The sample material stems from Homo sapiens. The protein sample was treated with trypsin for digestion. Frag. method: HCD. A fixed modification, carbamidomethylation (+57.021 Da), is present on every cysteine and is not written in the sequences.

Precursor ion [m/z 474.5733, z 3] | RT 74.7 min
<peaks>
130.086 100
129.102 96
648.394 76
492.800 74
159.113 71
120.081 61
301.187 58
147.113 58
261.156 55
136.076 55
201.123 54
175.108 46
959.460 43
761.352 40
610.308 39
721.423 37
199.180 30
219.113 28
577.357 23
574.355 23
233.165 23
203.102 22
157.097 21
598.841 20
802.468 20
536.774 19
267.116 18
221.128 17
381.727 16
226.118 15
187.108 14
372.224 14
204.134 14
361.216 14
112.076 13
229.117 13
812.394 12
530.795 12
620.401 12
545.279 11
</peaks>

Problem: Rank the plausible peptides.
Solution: TTFLYRYTDNK
Match probability: 0.99

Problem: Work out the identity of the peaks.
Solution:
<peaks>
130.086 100 y1-NH3
129.102 96 y1-H2O
648.394 76 ?
492.800 74 ?
159.113 71 ?
120.081 61 imm F
301.187 58 ?
147.113 58 y1
261.156 55 y2
136.076 55 imm Y
201.123 54 ?
175.108 46 a2
959.460 43 y7
761.352 40 ?
610.308 39 y9^2
721.423 37 ?
199.180 30 ?
219.113 28 ?
577.357 23 ?
574.355 23 ?
233.165 23 ?
203.102 22 b2
157.097 21 ?
598.841 20 ?
802.468 20 ?
536.774 19 y8^2
267.116 18 ?
221.128 17 ?
381.727 16 ?
226.118 15 ?
187.108 14 ?
372.224 14 ?
204.134 14 ?
361.216 14 ?
112.076 13 ?
229.117 13 ?
812.394 12 ?
530.795 12 ?
620.401 12 ?
545.279 11 ?
</peaks>

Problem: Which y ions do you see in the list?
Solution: y1, y2, y7, y8 and y9.